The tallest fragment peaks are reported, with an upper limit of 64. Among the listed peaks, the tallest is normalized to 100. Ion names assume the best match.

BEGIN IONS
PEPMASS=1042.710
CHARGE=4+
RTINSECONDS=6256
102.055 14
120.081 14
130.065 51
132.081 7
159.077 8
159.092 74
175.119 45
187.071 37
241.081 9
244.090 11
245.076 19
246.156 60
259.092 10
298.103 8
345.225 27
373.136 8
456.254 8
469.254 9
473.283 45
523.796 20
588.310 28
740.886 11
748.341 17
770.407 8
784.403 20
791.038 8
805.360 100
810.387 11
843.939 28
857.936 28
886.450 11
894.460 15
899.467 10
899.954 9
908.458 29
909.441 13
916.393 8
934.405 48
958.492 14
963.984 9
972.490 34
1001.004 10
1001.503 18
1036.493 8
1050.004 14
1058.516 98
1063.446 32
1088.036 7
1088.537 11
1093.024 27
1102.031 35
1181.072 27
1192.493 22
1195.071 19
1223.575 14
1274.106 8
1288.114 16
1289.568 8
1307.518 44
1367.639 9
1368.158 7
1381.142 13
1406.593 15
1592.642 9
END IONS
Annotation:
175.119	y_1 +R
246.156	y_2 +A
345.225	y_3 +V
473.283	y_4 +Q
588.310	y_5 +D
748.341	y_6 +C(+57.02)
805.360	y_7 +G
934.405	y_8 +E
1063.446	y_9 +E
1192.493	y_10 +E
1307.518	y_11 +D
1406.593	y_12 +V
1592.642	y_14 +GE
469.254	b_5
523.796	b_11^2+
740.886	b_15^2+
784.403	b_16^2+ +S
857.936	b_17^2+ +F
908.458	b_18^2+ +T
972.490	b_19^2+ +Q
1001.004	b_20^2+ +G
1058.516	b_21^2+ +D
1102.031	b_22^2+ +S
1195.071	b_23^2+ +W
1223.575	b_24^2+ +G
1381.142	b_27^2+ +EGE
456.254	y_4-NH3
916.393	y_8-H2O
899.954	b_18-NH3^2+
963.984	b_19-NH3^2+
1050.004	b_21-NH3^2+
1093.024	b_22-H2O^2+
159.077	int. GT
187.071	int. GE
241.081	int. EE-H2O
245.076	int. DE
259.092	int. EE
373.136	int. GEGE
102.055	imm. E
120.081	imm. F
159.092	imm. W
1001.503	b_20^2+ isotope
Best candidate: RGPGTPGPVARPSYSSFTQGDSWGEGEVDEEEGC(+57.02)DQVAR as its M+1 isotope - probable, 90%
PTMs: carbamidomethylation on C34
Molecular formula: C174H260N52O66S
Calculated monoisotopic mass: 4165.8308 Da
Share of listed intensity explained: 79%
Bonds covered: 25 of 38
Protein's organism: Homo sapiens
Residues the ladder does not order: R1-T5, P6-R11, P12-S15, G26-E27

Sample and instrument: The sample is from Homo sapiens. Experimental condition: material: peripheral blood mononuclear cells; treatment: untreated control; extract: nuclear proteins; method: Q Exactive LC-MS/MS. enzyme=trypsin. Fragment ions were generated by HCD.